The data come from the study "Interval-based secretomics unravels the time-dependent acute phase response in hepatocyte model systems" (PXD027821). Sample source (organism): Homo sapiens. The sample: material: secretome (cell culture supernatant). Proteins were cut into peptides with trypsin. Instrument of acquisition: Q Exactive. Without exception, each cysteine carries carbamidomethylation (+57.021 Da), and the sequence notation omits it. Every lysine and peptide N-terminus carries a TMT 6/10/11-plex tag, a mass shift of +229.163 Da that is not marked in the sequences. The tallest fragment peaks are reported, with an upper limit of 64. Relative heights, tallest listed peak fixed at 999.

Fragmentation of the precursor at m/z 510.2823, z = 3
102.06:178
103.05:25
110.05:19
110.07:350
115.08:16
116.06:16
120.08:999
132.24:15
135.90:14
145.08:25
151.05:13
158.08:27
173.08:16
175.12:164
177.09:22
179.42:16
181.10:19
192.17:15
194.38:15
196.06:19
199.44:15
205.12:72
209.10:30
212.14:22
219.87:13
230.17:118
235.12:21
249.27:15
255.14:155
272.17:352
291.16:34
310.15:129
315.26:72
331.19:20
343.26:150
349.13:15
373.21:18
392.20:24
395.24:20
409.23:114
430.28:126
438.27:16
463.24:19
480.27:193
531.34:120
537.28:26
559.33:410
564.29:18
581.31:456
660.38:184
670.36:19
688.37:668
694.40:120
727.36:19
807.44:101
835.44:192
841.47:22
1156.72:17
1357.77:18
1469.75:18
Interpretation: LSEEFLTAHPR [very high]
Modified residues: only the fixed ones; Chemical formula: C66[13C]4H110N17[15N]O20; Theoretical neutral mass: 1527.8248 Da; Error: +0.2 ppm; Matched intensity: 91%; Cleavages seen: 10 of 10; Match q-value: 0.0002; From protein: Tubulin-specific chaperone E (TBCE, Q15813); Residues: 407-417; Neutral mass: 1527.825 Da; Order taken from the database: none
Fragment matches: 102.06 [imm E], 110.07 [imm H], 120.08 [imm F], 175.12 [y1], 205.12 [y3 2+], 209.10 [internal AH], 230.17 [intact tag], 235.12 [internal HP], 255.14 [y2-NH3], 272.17 [y2], 291.16 [y5 2+], 310.15 [internal TAH], 315.26 [a1], 343.26 [b1], 392.20 [y3-NH3], 409.23 [y3], 430.28 [b2], 463.24 [y4-NH3], 480.27 [y4], 531.34 [a3], 559.33 [b3], 564.29 [y5-NH3], 581.31 [y5], 660.38 [a4], 670.36 [b4-H2O], 688.37 [b4], 694.40 [y6], 807.44 [a5], 835.44 [b5], 841.47 [y7]